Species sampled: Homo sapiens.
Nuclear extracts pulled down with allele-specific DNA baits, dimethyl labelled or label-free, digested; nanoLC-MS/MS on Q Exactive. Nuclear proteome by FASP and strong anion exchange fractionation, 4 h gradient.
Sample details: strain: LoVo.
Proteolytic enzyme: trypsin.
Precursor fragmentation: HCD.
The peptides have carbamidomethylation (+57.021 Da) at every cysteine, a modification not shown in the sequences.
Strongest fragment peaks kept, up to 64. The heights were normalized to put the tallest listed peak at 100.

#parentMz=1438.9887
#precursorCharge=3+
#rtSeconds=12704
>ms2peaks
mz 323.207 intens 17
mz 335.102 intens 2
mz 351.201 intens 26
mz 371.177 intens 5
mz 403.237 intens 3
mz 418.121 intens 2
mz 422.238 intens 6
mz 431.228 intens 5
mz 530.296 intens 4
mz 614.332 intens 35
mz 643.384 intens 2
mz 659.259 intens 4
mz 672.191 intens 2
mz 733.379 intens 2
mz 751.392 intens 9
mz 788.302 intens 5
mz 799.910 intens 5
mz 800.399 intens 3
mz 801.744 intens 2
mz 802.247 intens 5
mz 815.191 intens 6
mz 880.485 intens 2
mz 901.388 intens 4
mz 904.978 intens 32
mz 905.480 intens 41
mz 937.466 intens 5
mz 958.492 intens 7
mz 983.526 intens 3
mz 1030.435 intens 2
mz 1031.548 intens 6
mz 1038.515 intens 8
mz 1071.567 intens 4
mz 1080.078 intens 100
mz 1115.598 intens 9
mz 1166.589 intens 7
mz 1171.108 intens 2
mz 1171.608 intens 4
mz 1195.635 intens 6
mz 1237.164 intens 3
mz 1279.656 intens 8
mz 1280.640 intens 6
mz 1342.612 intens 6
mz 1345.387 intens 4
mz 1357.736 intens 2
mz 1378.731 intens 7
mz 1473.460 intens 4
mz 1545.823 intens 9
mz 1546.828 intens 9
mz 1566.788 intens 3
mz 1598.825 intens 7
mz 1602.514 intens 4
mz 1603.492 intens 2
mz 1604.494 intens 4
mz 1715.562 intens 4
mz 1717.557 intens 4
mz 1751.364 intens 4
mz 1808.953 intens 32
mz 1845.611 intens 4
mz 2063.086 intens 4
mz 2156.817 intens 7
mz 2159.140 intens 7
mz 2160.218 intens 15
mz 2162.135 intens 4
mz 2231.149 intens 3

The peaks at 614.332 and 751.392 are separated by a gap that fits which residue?
Here the gap is 137.060, a match for histidine (H) with its residue mass of 137.059.

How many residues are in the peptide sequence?
36 residues long.

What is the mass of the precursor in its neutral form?
4313.944 Da, from (m/z − 1.00728) × 3.

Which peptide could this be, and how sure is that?
CSSCCCPCCLQEIEIQAPPGVPIGYVIQTWHPCLPK (very strong)

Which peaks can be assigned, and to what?
614.332 y_5, 751.392 y_6, 937.466 y_7, 1038.515 y_8, 1166.589 y_9, 1279.656 y_10, 1378.731 y_11, 1598.825 y_13, 799.910 y_13^2, 1808.953 y_15, 904.978 y_15^2, 1031.548 y_18^2, 2159.140 y_19, 1080.078 y_19^2, 1115.598 y_20^2, 335.102 b_3, 815.191 b_6, 1345.387 b_10, 1473.460 b_11, 1602.514 b_12, 1715.562 b_13, 2156.817 b_17, 1071.567 y_19-NH3^2, 1171.108 y_21-NH3^2, 351.201 int(PPGV), 371.177 int(PCL), 418.121 int(CCP), 431.228 int(PIGY), 530.296 int(PIGYV), 643.384 int(PIGYVI), 659.259 int(PCCLQ), 788.302 int(PCCLQE), 905.480 y_15^2 iso1, 1171.608 y_21-NH3^2 iso1